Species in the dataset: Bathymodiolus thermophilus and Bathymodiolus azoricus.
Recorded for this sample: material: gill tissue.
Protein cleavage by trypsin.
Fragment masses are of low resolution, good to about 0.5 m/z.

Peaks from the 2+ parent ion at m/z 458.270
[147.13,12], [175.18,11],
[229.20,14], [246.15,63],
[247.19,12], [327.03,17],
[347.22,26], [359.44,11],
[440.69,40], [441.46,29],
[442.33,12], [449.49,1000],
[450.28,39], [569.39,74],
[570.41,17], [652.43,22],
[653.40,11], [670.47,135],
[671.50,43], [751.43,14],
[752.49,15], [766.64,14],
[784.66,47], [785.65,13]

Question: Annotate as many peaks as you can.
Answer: 347.22 is b3 | 449.49 is prec-H2O++ | 569.39 is y5 | 570.41 is y5 M+1 | 670.47 is y6 or b6 | 784.66 is y7 | 785.65 is y7 M+1

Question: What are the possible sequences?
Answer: MNTPILVK, 99%

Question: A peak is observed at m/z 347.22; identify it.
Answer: Identity of m/z 347.22: b3 - the first 3 residues (MNT), charge 1+.